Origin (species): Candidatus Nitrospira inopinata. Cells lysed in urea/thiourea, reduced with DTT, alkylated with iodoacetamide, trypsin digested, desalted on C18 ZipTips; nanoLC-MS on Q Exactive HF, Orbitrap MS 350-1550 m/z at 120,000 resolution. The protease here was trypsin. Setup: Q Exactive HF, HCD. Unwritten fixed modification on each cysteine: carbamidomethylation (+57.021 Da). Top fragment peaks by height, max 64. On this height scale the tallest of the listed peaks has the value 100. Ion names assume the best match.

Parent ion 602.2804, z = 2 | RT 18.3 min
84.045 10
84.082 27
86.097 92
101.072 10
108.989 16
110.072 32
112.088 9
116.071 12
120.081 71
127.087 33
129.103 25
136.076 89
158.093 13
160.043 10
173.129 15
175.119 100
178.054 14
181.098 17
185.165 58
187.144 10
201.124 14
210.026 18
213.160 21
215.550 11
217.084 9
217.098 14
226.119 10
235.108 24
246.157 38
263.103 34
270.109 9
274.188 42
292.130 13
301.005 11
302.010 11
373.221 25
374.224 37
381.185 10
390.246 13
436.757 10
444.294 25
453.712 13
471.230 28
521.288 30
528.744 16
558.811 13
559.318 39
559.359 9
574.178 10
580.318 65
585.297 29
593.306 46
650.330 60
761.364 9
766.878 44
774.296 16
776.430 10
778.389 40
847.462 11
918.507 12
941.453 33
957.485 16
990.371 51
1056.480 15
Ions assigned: 84.045 (E-H2O immonium); 84.082 (K-NH3 immonium); 101.072 (Q immonium); 112.088 (R-NH3 immonium); 120.081 (F immonium); 136.076 (Y immonium); 158.093 (y1-NH3); 175.119 (y1); 235.108 (a2); 263.103 (b2); 373.221 (y3-NH3); 381.185 (y6-NH3++); 390.246 (y3); 471.230 (y7++); 521.288 (y4); 528.744 (y8++); 650.330 (y5); 761.364 (y6-NH3); 778.389 (y6); 941.453 (y7); 1056.480 (y8)
Candidate: FDYQEMSKR
Estimated probability: 0.99
Not ruled out: none found
Formula: C52H78N14O17S
Calculated mass: 1202.5390 Da
Precursor mass error: +6.0 ppm
Intensity explained: 40%
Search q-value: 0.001
Organism: Candidatus Nitrospira
Order not fixed by the main ion series: S7-K8